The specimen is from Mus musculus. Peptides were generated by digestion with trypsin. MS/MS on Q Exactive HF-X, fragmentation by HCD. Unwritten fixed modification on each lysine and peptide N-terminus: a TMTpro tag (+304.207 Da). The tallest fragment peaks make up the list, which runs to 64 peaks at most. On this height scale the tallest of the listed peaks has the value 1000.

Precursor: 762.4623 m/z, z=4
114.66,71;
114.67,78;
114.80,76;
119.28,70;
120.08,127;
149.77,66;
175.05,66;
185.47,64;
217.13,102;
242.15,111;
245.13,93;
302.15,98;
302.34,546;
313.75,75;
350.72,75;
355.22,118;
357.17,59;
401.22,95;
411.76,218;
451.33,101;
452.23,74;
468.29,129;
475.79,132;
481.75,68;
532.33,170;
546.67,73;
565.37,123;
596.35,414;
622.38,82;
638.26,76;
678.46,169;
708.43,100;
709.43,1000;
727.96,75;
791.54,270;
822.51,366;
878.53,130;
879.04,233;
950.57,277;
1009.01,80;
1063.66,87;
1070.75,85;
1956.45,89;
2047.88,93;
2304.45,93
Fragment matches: {"y1": 451.33, "y2": 565.37, "y3": 678.46, "y4": 791.54, "y10^2+": 727.96, "y13^2+": 878.53, "b1": 468.29, "b2": 596.35, "b3": 709.43, "b4": 822.51, "b5": 950.57, "b6": 1063.66, "internal PF-CO": 217.13, "internal QL": 242.15, "internal PF": 245.13, "internal PFG": 302.15, "internal PFGV": 401.22, "imm F": 120.08, "y13^2+ isotope": 879.04}
Leading candidate: YQLLQLVEPFGVISNHLILNK - 99%
Mods: only the fixed ones | Matched intensity: 59% | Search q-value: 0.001 | Stretches of unproven order: V7-E8, P9-G11, V12-L17